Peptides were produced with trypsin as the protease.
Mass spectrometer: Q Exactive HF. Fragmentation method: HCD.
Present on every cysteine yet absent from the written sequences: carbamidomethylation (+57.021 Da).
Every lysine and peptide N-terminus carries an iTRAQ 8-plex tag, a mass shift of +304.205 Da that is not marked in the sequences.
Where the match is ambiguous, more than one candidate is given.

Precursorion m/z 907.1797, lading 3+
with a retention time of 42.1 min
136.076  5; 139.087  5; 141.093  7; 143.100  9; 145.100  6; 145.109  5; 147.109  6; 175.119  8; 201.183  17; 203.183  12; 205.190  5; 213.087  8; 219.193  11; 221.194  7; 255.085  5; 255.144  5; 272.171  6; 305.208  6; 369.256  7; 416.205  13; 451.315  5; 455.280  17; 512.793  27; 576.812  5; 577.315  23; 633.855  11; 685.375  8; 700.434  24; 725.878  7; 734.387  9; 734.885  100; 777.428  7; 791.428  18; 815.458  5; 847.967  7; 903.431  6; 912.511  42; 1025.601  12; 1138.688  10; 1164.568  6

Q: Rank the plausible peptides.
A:
#1 KGDDEISDILLPDLTLTPR - confident, 99%

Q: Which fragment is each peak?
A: 175.119 = y1+, 213.087 = internal PD, 255.144 = y2-NH3+, 272.171 = y2+, 305.208 = tag ion, 369.256 = b1++, 455.280 = b3++, 512.793 = b4++, 577.315 = b5++, 633.855 = b6++, 700.434 = y6+, 725.878 = b8-H2O++, 734.885 = b8++, 791.428 = b9++, 815.458 = y7+, 847.967 = b10++, 912.511 = y8+, 1025.601 = y9+, 1138.688 = y10+

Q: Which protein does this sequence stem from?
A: Putative restriction endonuclease domain-containing protein (MAE_30800, B0JKW3), residues 161 to 179; the same sequence is also encoded elsewhere (other genes: 1).

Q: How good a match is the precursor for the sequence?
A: The error is -3.4 ppm, given a calculated m/z of 907.1828.